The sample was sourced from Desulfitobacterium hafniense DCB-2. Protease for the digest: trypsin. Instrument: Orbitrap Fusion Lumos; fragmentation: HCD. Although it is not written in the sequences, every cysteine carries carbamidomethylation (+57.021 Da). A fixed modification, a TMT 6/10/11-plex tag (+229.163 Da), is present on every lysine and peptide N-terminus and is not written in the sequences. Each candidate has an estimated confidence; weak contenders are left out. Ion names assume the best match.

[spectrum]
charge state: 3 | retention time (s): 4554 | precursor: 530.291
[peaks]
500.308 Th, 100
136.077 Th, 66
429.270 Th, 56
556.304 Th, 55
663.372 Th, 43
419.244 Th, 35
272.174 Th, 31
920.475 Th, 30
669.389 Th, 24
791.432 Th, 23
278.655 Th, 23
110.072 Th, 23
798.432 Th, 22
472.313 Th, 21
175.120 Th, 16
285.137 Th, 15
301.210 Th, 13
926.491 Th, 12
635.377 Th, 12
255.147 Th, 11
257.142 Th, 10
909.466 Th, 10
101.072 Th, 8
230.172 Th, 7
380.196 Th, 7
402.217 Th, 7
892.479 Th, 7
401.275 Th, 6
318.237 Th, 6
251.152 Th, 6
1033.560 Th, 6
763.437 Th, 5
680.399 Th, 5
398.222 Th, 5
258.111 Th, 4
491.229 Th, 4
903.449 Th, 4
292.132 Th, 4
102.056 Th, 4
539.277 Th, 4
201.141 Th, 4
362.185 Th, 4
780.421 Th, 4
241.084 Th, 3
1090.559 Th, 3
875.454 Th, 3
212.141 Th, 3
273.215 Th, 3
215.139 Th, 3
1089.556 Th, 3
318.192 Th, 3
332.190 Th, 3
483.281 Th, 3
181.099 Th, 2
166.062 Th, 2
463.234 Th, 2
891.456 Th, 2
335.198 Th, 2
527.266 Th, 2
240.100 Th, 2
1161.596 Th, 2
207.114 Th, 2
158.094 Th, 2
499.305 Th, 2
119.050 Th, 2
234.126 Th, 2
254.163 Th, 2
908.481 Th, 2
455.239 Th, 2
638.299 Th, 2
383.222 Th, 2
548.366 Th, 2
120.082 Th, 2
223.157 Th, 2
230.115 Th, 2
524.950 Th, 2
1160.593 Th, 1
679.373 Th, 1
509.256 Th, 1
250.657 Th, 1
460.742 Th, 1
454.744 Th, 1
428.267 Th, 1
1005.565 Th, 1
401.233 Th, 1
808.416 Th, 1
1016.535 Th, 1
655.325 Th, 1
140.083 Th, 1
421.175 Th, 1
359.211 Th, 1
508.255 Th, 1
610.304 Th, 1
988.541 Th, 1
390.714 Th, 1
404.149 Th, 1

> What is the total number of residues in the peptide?
The peptide is 11 residues long.

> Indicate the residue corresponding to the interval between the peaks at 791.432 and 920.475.
Delta = 129.043; match: glutamate (E) (residue mass 129.043).

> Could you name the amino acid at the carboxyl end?
Arginine (R).

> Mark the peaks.
101.072  Q immonium
102.056  E immonium
110.072  H immonium
120.082  F immonium
136.077  Y immonium
158.094  y1-NH3+
175.120  y1+
223.157  int IH-CO
230.115  int QE-CO
230.172  whole tag
240.100  int QE-H2O
251.152  int IH
254.163  y2-H2O+
255.147  y2-NH3+
257.142  int HF-CO
258.111  int QE
272.174  y2+
273.215  a1+
278.655  y4++
285.137  int HF
292.132  int YQ
301.210  b1+
335.198  y5++
362.185  int EIH-H2O
380.196  int EIH
390.714  y6-H2O++
398.222  int IHF
401.233  y3-H2O+
401.275  a2+
402.217  y3-NH3+
419.244  y3+
421.175  int YQE
429.270  b2+
454.744  y7-H2O++
455.239  y7-NH3++
472.313  a3+
483.281  b3-NH3+
491.229  int QAYQ
500.308  b3+
508.255  int QEIH
527.266  int EIHF
539.277  y4-NH3+
556.304  y4+
635.377  a4+
663.372  b4+
669.389  y5+
763.437  a5+
780.421  y6-H2O+
791.432  b5+
798.432  y6+
892.479  a6+
903.449  b6-NH3+
908.481  y7-H2O+
909.466  y7-NH3+
920.475  b6+
926.491  y7+
1005.565  a7+
1016.535  b7-NH3+
1033.560  b7+
1089.556  y8+
1090.559  y8+ isotope
1160.593  y9+
1161.596  y9+ isotope

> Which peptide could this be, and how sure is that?
AQAYQEIHFPR
Assignment confidence: 99%

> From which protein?
ATP-dependent DNA helicase RecG (Dhaf_3834, B8FS62), residues 322 to 332.

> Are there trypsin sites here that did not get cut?
Zero.

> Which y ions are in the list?
y1, y2, y3, y4, y5, y6, y7, y8 and y9.